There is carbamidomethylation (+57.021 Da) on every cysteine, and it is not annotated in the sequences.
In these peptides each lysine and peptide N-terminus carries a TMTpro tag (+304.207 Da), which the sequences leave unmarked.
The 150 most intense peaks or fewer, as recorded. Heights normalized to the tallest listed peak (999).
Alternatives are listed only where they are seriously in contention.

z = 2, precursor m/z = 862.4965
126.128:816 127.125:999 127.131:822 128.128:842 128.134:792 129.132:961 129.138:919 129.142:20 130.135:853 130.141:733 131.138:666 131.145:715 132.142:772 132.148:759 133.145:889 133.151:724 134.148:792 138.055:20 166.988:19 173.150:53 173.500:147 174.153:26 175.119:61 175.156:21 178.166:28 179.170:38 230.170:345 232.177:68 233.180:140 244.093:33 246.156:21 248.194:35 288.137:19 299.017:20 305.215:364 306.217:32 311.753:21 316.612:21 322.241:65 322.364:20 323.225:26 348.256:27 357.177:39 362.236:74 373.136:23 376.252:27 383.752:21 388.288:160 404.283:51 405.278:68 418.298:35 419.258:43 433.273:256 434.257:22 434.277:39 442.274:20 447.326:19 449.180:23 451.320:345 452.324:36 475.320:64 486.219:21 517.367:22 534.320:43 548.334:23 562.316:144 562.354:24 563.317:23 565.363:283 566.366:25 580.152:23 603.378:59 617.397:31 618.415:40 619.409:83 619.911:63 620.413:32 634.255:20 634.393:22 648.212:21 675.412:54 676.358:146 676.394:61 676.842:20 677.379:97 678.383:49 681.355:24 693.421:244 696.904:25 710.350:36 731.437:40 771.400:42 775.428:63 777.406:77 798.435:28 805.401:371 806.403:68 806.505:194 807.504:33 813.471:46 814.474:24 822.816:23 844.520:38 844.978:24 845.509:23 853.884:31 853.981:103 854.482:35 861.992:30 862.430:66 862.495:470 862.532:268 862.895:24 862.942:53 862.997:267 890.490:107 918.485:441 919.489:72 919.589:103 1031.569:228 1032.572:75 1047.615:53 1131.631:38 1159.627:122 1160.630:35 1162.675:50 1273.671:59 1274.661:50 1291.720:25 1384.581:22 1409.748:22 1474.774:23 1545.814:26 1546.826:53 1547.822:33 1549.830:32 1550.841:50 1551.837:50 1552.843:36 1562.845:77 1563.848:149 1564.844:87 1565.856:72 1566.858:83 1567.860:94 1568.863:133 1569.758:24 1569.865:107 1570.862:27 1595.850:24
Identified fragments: {"451.320": "y1 +K", "565.363": "y2 +N", "693.421": "y3 +Q", "806.505": "y4 +L", "919.589": "y5 +L", "1162.675": "y7 +NE", "1291.720": "y8 +E", "433.273": "b1 +Q", "562.316": "b2 +E", "676.358": "b3 +N", "805.401": "b4 +E", "918.485": "b5 +L", "1031.569": "b6 +L", "1159.627": "b7 +Q", "1273.671": "b8 +N", "548.334": "y2-NH3", "675.412": "y3-H2O", "676.394": "y3-NH3", "405.278": "a1", "534.320": "a2", "777.406": "a4", "890.490": "a5", "1131.631": "a7", "853.981": "precursor-NH3++", "862.495": "precursor++", "244.093": "int EN", "357.177": "int NEL", "373.136": "int ENE", "486.219": "int ENEL", "305.215": "intact tag", "126.128": "tag reporter", "127.125": "tag reporter", "127.131": "tag reporter", "128.128": "tag reporter", "128.134": "tag reporter", "129.132": "tag reporter", "129.138": "tag reporter", "129.142": "tag reporter", "130.135": "tag reporter", "130.141": "tag reporter", "131.138": "tag reporter", "131.145": "tag reporter", "132.142": "tag reporter", "132.148": "tag reporter", "133.145": "tag reporter", "133.151": "tag reporter", "134.148": "tag reporter", "306.217": "intact tag isotope", "434.277": "b1 isotope", "452.324": "y1 isotope", "563.317": "b2 isotope", "566.366": "y2 isotope", "806.403": "b4 isotope", "807.504": "y4 isotope", "854.482": "precursor-NH3++ isotope", "919.489": "b5 isotope", "1032.572": "b6 isotope", "1160.630": "b7 isotope"}
Putative peptide: QENELLQNK
Probability correct: 99%
Monoisotopic mass: 1722.9761 Da | Intensity explained: 79% | Bonds covered: 8 of 8 | Protein: Macoilin (Maco1, Q4V7D3) | Organism: Rattus norvegicus | Order taken from the database: none

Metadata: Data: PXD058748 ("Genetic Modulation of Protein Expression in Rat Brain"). Species sampled: Rattus norvegicus. Sample details: material: whole brain. The enzyme used for digestion was trypsin. Setup: Orbitrap Fusion, HCD.